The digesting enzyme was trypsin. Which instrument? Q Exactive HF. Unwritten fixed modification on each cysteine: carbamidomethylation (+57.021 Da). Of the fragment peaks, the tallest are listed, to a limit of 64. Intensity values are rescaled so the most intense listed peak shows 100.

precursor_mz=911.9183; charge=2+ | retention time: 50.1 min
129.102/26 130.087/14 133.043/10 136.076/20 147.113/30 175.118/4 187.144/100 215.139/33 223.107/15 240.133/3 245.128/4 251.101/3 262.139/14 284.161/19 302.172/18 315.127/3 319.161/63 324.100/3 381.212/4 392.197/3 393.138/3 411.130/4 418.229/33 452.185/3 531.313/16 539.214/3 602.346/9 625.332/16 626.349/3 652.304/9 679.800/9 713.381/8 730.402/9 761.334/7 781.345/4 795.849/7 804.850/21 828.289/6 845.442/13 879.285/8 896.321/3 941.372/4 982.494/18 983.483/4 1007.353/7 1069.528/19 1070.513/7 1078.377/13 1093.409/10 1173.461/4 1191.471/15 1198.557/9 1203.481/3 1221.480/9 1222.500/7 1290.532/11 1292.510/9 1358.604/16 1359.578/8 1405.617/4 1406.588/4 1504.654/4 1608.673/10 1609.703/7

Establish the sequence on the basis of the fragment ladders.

With m/z 911.9183 and charge 2+, the precursor has a neutral mass of 1821.822 Da.

The y series goes from the C-terminus, and its starting value is water plus a proton (19.018):
y1 147.113: +128.095 = K
y2 262.139: +115.026 = D
y3 319.161: +57.022 = G
y4 418.229: +99.068 = V
y5 531.313: +113.084 = L/I
y6 602.346: +71.033 = A
y7 730.402: +128.056 = Q
y8 845.442: +115.040 = D
y9 982.494: +137.052 = H
y10 1069.528: +87.034 = S
y11 1198.557: +129.029 = E
y12 1358.604: +160.047 = C(+57.02)
The whole peptide (MH+) lies 464.23 above the last y ion, matching an unassigned stretch

Reading from the N-terminal end, the b series starts at a proton (1.007):
b2 215.139: +214.132 = possibly L/I + T
b3 302.172: +87.033 = S
b? 1093.409: +791.237 = an unassigned stretch
b? 1221.480: +128.071 = Q
b? 1292.510: +71.030 = A
b? 1504.654: +212.144 = possibly L/I + V
MH+ minus water minus the last b ion: 300.16 = an unassigned stretch

Joining the ladders at b 302.172 and y 1358.604: 163.06 = Y

Sequence with mass gaps: <214.132>SYCESHDQALVGDK. I and L are not distinguished.

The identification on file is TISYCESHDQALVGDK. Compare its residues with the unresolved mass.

TI weighs 214.132, for the gap of 214.132.
The whole peptide comes to 1821.820 Da, against 1821.822 measured.

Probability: 99%
Peak annotations:
129.102 → y1-H2O
130.087 → y1-NH3
133.043 → immonium C(cam)
136.076 → immonium Y
147.113 → y1
187.144 → a2
215.139 → b2
223.107 → SY-CO internal
251.101 → SY internal
262.139 → y2
284.161 → b3-H2O
302.172 → b3
315.127 → DQA internal
319.161 → y3
324.100 → YC internal
411.130 → SYC internal
418.229 → y4
452.185 → HDQA internal
531.313 → y5
602.346 → y6
679.800 → y12 2+
713.381 → y7-NH3
730.402 → y7
761.334 → y13 2+
781.345 → b14 2+
795.849 → y14-H2O 2+
804.850 → y14 2+
845.442 → y8
982.494 → y9
1069.528 → y10
1093.409 → b9
1198.557 → y11
1203.481 → b10-H2O
1221.480 → b10
1292.510 → b11
1358.604 → y12
1405.617 → b12
1504.654 → b13
1608.673 → y14